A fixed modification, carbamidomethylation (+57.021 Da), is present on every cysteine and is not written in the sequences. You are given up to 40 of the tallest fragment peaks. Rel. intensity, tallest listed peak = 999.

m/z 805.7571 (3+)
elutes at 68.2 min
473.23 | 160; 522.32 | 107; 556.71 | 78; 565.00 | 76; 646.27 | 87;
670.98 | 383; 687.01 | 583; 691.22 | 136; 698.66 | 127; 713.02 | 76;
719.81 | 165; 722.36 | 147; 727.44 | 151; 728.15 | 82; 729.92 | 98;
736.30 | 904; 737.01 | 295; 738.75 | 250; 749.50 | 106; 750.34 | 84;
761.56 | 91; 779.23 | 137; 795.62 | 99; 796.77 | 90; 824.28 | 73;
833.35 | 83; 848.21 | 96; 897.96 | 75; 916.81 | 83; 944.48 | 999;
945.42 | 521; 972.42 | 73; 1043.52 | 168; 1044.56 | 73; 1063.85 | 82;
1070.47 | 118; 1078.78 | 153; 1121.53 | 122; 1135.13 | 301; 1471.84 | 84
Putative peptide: FALSHSVLMGSLEVPSQSADVIK
Confidence in the match: probable, 90%
Chemical formula: C107H175N27O34S
Calculated mass: 2414.2515 Da
Precursor mass error: -0.9 ppm
Explained intensity: 47%
Backbone bonds with an ion: 2 of 22
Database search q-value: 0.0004
Neutral mass: 2414.249 Da
Order taken from the database: F1-V14, P15-V21, I22-K23
Matched peaks:
522.32  b10 2+ or y10 2+
556.71  b11-H2O 2+
687.01  y13 2+ or b13 2+
736.30  b14 2+
944.48  y9
945.42  y9 isotope
1043.52  y10 or b10
1078.78  b21 2+
1471.84  b14

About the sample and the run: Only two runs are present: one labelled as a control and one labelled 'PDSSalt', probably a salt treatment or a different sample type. Protein digestion was performed with trypsin. The fragmentation method was CID. The fragment scans are low resolution (about ±0.5 m/z).